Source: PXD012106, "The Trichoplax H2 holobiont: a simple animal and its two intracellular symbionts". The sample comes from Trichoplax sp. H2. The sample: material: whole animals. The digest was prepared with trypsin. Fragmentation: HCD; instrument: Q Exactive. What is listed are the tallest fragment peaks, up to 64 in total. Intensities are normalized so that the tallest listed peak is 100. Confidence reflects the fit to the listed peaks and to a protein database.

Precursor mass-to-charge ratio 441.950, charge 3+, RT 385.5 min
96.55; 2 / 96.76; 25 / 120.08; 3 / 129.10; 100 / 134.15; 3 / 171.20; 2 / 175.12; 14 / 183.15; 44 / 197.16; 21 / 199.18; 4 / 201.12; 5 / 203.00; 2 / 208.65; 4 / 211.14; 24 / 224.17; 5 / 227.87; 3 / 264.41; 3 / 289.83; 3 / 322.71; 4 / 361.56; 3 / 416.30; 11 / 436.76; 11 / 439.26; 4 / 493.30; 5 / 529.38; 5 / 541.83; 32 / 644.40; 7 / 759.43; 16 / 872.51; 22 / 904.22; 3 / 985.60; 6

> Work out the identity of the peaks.
175.12 is y1 | 416.30 is y3 | 208.65 is y3²⁺ | 529.38 is y4 | 644.40 is y5 | 322.71 is y5²⁺ | 759.43 is y6 | 872.51 is y7 | 436.76 is y7²⁺ | 985.60 is y8 | 493.30 is y8²⁺ | 541.83 is y9²⁺ | 361.56 is y9³⁺ | 224.17 is b2-H2O | 439.26 is int. PLLD

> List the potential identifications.
KLPLLDDILKR 99%